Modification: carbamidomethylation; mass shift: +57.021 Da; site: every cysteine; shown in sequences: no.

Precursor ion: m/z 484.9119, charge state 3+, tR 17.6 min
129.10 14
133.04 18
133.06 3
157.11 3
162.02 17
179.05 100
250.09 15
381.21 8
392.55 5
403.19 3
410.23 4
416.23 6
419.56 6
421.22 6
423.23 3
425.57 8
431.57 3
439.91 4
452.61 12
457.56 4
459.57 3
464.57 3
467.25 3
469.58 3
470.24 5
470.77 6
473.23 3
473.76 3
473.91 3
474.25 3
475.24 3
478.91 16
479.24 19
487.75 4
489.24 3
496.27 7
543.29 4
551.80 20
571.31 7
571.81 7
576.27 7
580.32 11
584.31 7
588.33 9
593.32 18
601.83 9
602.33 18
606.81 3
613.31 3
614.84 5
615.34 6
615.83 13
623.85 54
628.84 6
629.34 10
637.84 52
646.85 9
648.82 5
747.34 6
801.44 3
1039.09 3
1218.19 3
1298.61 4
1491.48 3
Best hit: RTSSGSIREKTAC, 0.99
Modifications: only the fixed ones; Calculated mass: 1451.7151 Da; Intensity explained: 51%; Species: Homo sapiens; Precursor neutral mass: 1451.714 Da; Specificity: one end was not made by the enzyme; Residues the ladder does not order: T2-G5, I7-R8
Fragment ions:
129.10 14 ?
133.04 18 imm C(cam)
133.06 3 ?
157.11 3 ?
162.02 17 ?
179.05 100 y1
250.09 15 y2
381.21 8 ?
392.55 5 ?
403.19 3 ?
410.23 4 ?
416.23 6 ?
419.56 6 ?
421.22 6 ?
423.23 3 b8^2+
425.57 8 ?
431.57 3 ?
439.91 4 ?
452.61 12 ?
457.56 4 ?
459.57 3 ?
464.57 3 ?
467.25 3 ?
469.58 3 ?
470.24 5 ?
470.77 6 ?
473.23 3 ?
473.76 3 ?
473.91 3 ?
474.25 3 ?
475.24 3 ?
478.91 16 parent-18^3+
479.24 19 parent-17^3+
487.75 4 b9^2+
489.24 3 b5
496.27 7 ?
543.29 4 b10-17^2+
551.80 20 b10^2+
571.31 7 ?
571.81 7 ?
576.27 7 b6
580.32 11 ?
584.31 7 ?
588.33 9 ?
593.32 18 b11-18^2+
601.83 9 ?
602.33 18 b11^2+
606.81 3 ?
613.31 3 ?
614.84 5 ?
615.34 6 ?
615.83 13 ?
623.85 54 ?
628.84 6 b12-18^2+
629.34 10 b12-17^2+
637.84 52 b12^2+
646.85 9 ?
648.82 5 y12^2+
747.34 6 y6-17
801.44 3 ?
1039.09 3 ?
1218.19 3 ?
1298.61 4 ?
1491.48 3 ?

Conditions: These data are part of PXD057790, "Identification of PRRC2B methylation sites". Organism(s): Homo sapiens. Anti-HA immunoprecipitation from HEK 293T cells; S-trap digestion with chymotrypsin, reduction and alkylation, Oasis HLB cleanup; nanoAcquity nanoLC on Q Exactive Plus, DDA Top10; Proteome Discoverer search for arginine methylation. Experimental condition: strain: HEK 293T; extract: chymotrypsin digest. Peptides were generated by digestion with chymotrypsin. Precursors were fragmented using HCD.